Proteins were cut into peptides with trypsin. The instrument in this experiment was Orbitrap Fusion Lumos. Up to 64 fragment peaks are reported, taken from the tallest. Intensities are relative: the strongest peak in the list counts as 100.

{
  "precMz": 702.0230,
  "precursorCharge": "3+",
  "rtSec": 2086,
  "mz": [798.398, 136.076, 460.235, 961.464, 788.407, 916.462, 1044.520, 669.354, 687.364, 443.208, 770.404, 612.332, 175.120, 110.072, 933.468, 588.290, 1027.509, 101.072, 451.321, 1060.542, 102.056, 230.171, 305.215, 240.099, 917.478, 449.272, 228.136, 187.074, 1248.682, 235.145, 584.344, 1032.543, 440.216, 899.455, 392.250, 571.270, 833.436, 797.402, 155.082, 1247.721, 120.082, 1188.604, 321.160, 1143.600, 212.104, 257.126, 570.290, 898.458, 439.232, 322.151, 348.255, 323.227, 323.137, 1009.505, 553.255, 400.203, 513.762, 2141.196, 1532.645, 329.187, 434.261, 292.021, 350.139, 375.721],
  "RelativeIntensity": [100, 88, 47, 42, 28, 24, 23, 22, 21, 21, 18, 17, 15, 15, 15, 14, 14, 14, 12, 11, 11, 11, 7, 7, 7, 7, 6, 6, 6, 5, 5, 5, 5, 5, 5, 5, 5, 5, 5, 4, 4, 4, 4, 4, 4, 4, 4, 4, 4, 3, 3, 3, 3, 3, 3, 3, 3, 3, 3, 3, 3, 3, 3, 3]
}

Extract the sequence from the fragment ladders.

The precursor has m/z 702.0230 and charge 3+, which gives a neutral mass of 2103.047 Da.

y ions read from the C-terminal end; the starting point is water plus a proton (19.018):
y1 175.120: +156.102 = R
y? 460.235: +285.115 = a stretch that the mass alone does not identify
y? 588.290: +128.055 = Q
y? 687.364: +99.074 = V
y? 788.407: +101.043 = T
y? 916.462: +128.055 = Q
y? 1044.520: +128.058 = Q
y? 1143.600: +99.080 = V
From the last y ion to the intact peptide (MH+): 960.45 = a stretch that the mass alone does not identify

b-ion series, N-terminus onward, starting at 1.007 (a proton):
b1 392.250: +391.243 = S with the terminal +304.21
b2 449.272: +57.022 = G
b3 612.332: +163.060 = Y
b4 669.354: +57.022 = G
b5 798.398: +129.044 = E
b6 961.464: +163.066 = Y
b7 1060.542: +99.078 = V
b8 1188.604: +128.062 = Q

So far the sequence reads [+304.2071]-SGYGEYVQQTVQ<gap 285.115>R, with masses in place of the unread parts.

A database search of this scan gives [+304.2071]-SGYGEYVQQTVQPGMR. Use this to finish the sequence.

PGM weighs 285.115, for the gap of 285.115.
Total: 2103.038 Da calculated, 2103.047 Da from the precursor.

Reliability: secure, 99%
Annotated peaks:
b5: 798.40
Y immonium: 136.08
y4: 460.24
b6: 961.46
y7: 788.41
y8: 916.46
y9: 1044.52
b4: 669.35
y6: 687.36
y4-NH3: 443.21
y7-H2O: 770.40
b3: 612.33
y1: 175.12
a6: 933.47
y5: 588.29
y9-NH3: 1027.51
Q immonium: 101.07
b7: 1060.54
E immonium: 102.06
intact tag: 305.22
b2: 449.27
VQ internal: 228.14
GE internal: 187.07
a3: 584.34
y8-NH3: 899.46
b1: 392.25
y5-NH3: 571.27
PG internal: 155.08
b8: 1188.60
y10: 1143.60
QQ internal: 257.13
y8-H2O: 898.46
y9-H2O++: 513.76